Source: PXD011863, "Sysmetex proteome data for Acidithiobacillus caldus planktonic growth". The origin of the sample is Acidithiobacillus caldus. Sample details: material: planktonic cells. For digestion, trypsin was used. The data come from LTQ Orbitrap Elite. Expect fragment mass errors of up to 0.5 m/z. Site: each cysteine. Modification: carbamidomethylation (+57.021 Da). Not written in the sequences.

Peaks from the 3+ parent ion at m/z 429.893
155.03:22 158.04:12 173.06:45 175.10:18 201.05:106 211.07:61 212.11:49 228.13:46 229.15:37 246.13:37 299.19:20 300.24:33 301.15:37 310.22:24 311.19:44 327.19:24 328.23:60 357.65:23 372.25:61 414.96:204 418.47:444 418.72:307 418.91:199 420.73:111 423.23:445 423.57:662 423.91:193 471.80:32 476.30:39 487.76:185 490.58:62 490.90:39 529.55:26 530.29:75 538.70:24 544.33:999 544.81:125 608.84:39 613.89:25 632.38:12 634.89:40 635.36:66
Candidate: AEIEVETNRAR - 99%
Matched intensity: 42%
Backbone bonds with an ion: 6 of 10
Order not shown by the fragments: V5-R9
Peak annotations:
155.03 22 ?
158.04 12 ?
173.06 45 a2
175.10 18 y1
201.05 106 b2
211.07 61 ?
212.11 49 ?
228.13 46 y2-H2O
229.15 37 ?
246.13 37 y2
299.19 20 ?
300.24 33 ?
301.15 37 ?
310.22 24 ?
311.19 44 ?
327.19 24 ?
328.23 60 ?
357.65 23 ?
372.25 61 ?
414.96 204 ?
418.47 444 ?
418.72 307 ?
418.91 199 ?
420.73 111 ?
423.23 445 ?
423.57 662 y7++
423.91 193 ?
471.80 32 ?
476.30 39 ?
487.76 185 y8++
490.58 62 ?
490.90 39 ?
529.55 26 ?
530.29 75 ?
538.70 24 ?
544.33 999 y9++
544.81 125 ?
608.84 39 y10++
613.89 25 ?
632.38 12 ?
634.89 40 ?
635.36 66 ?